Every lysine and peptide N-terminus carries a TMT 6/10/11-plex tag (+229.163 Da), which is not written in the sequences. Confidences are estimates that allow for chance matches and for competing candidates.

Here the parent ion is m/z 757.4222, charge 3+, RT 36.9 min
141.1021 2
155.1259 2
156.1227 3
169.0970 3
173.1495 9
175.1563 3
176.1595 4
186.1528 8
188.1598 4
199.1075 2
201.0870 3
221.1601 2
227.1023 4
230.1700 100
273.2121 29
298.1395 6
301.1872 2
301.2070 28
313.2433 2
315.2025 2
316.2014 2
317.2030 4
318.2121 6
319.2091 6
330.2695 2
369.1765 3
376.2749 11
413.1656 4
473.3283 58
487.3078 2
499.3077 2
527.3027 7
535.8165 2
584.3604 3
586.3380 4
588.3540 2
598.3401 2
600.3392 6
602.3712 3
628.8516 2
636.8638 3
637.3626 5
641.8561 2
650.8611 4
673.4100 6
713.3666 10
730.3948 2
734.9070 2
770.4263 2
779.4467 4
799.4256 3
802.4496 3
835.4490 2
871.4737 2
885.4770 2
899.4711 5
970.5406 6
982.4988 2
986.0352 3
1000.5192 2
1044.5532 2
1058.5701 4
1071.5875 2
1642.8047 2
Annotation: 141.1021 int(PA-CO); 169.0970 int(PA); 199.1075 int(TP); 201.0870 int(EA); 227.1023 int(PE); 230.1700 cleaved tag; 273.2121 a1; 298.1395 int(PEA); 301.2070 b1; 369.1765 int(PAEA); 376.2749 y1; 413.1656 int(PEAD); 473.3283 y2; 487.3078 int(KE); 499.3077 a3; 527.3027 b3; 535.8165 b6++; 584.3604 y3-H2O; 588.3540 int(KET); 598.3401 b4; 600.3392 b7++; 602.3712 y3; 641.8561 b8-H2O++; 650.8611 b8++; 673.4100 y4; 713.3666 b5; 734.9070 b10++; 770.4263 int(PEADK); 779.4467 y10++; 799.4256 b11++; 802.4496 y5; 899.4711 b13++; 970.5406 y7; 1071.5875 y8
Leading candidate: APEADKETPAEAEPK - confident
Chemical formula: C91[13C]12H167N20[15N]3O33 | Matched intensity: 77% | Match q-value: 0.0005 | Source protein: Uncharacterized protein (KIW84_070281, A0A9D4VH50) | Location: 202-216 | Measured neutral mass: 2269.245 Da | Order not fixed by the main ion series: P2-E3, P9-A10

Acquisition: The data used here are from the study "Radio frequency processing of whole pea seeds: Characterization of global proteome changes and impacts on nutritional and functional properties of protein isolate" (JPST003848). Taxon: Lathyrus oleraceus subsp. oleraceus. Conditions of this sample: material: seed protein isolate. Proteolysis was carried out with trypsin. Mass spectrometer: Q Exactive. Fragmentation method: HCD.